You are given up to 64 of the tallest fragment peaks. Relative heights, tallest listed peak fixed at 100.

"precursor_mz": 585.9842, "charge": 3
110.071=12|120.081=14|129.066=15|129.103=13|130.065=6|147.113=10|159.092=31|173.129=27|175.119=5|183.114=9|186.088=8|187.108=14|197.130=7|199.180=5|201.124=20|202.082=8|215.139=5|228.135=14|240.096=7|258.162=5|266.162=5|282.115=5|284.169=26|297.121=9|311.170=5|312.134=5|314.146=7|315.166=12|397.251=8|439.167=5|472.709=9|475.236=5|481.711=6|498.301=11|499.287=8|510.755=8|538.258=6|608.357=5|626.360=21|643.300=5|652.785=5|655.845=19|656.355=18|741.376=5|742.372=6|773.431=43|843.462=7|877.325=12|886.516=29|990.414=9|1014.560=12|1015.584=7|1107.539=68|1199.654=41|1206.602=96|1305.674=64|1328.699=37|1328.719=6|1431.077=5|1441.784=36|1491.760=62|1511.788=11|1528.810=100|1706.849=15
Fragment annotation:
m/z 110.071: H immonium
m/z 120.081: F immonium
m/z 129.066: b2
m/z 129.103: y1-H2O
m/z 147.113: y1
m/z 173.129: internal-SL-CO
m/z 183.114: internal-SL-H2O
m/z 186.088: internal-GQ
m/z 187.108: internal-VS
m/z 197.130: internal-TI-H2O
m/z 201.124: internal-SL
m/z 215.139: internal-TI
m/z 228.135: b3
m/z 266.162: y2-H2O
m/z 284.169: y2
m/z 314.146: internal-GQQ
m/z 315.166: b4
m/z 397.251: y3
m/z 498.301: y4
m/z 608.357: y5-H2O
m/z 626.360: y5
m/z 655.845: y11-H2O++
m/z 742.372: b8
m/z 773.431: y6
m/z 886.516: y7
m/z 1014.560: y8
m/z 1199.654: y10
m/z 1328.699: y11
m/z 1441.784: y12
m/z 1511.788: y13-NH3
m/z 1528.810: y13
Peptide matches:
1. AGVSLEGQQLFQTIHK (0.99)
PTMs: none
Molecular formula: C78H126N22O24
Theoretical neutral mass: 1754.9315 Da
Mass error: -0.4 ppm
Backbone bonds with an ion: 13 of 15
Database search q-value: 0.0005
From protein: Protein LSM12 (LSM12, Q3MHD2)
Species: Homo sapiens
Stretches of unproven order: A1-G2, G7-Q8

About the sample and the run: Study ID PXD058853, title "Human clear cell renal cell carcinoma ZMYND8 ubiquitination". The sample under study is from Homo sapiens. Sample conditions: strain: HEK293T; material: cell lysate immunoprecipitate; genotype: overexpression of tagged ZMYND8, ubiquitin and SPOP. The proteins had been digested by trypsin. MS/MS acquired on LTQ Orbitrap Elite. Fragment m/z values are singly charged equivalents where a charge could be assigned, and as recorded otherwise.